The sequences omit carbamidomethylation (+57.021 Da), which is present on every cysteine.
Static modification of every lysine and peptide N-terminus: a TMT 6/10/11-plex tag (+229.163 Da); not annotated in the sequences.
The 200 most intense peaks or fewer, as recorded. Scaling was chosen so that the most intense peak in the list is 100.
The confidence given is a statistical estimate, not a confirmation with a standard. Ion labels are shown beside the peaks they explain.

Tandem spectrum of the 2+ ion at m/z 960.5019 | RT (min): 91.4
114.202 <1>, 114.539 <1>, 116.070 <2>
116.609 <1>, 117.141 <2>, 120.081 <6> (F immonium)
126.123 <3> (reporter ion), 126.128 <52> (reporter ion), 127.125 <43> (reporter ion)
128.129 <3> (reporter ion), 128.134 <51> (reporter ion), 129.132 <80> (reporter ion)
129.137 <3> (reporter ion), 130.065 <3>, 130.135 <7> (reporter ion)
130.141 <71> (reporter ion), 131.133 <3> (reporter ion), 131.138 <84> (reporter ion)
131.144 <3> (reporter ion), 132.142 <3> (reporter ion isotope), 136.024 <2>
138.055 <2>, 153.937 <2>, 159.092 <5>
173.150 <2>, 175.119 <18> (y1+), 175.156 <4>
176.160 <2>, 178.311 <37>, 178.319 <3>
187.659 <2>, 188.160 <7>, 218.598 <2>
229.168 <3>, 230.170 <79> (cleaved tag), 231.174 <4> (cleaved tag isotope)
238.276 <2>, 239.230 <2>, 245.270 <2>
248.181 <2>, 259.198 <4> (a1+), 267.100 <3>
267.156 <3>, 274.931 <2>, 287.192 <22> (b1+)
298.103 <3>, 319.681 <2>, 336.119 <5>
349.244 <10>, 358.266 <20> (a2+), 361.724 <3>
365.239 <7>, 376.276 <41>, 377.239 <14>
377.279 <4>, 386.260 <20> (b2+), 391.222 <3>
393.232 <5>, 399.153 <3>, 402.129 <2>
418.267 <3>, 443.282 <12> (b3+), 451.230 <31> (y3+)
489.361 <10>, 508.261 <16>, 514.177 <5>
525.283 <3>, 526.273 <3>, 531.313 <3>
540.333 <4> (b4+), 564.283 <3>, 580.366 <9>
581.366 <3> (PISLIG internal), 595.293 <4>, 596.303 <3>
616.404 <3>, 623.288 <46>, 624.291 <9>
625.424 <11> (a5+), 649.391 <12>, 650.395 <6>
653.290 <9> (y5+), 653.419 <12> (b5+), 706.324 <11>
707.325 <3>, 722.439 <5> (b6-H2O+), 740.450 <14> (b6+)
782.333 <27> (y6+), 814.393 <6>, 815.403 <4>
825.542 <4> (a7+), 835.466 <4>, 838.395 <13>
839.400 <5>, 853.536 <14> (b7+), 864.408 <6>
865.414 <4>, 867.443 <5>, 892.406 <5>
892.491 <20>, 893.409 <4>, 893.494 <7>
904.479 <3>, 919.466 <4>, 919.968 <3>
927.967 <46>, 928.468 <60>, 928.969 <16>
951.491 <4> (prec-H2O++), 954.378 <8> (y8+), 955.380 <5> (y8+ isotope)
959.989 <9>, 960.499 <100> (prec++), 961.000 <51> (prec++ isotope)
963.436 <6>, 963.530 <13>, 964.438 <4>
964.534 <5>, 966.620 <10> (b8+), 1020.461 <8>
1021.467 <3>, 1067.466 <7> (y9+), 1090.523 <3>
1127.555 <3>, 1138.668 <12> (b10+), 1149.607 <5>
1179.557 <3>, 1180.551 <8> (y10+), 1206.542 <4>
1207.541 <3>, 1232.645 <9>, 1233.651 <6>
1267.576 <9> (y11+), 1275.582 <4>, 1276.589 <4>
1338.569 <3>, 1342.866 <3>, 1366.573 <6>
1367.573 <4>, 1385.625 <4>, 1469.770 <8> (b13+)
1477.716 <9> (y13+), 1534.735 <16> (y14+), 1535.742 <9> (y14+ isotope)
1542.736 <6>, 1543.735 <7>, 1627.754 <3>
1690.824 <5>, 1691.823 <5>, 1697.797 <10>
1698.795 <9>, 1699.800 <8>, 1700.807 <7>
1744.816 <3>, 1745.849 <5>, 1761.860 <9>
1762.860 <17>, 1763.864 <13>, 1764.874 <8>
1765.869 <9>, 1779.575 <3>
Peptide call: GVGPISLIGDESDFER [confident, 99%]
Molecular formula: C81[13C]4H135N20[15N]O29; Error: +2.8 ppm; Explained intensity: 55%; Bond coverage: 12 of 15; Measured neutral mass: 1918.989 Da

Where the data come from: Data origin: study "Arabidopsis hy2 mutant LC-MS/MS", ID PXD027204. Origin (species): Arabidopsis thaliana. Sample details: strain: Col-4; material: seedlings; genotype: wild type; medium: half-strength Murashige and Skoog, 1% sucrose, agar; fraction: 5. Enzyme: trypsin. Mass spectrometer: Orbitrap Fusion Lumos. Fragmentation method: HCD.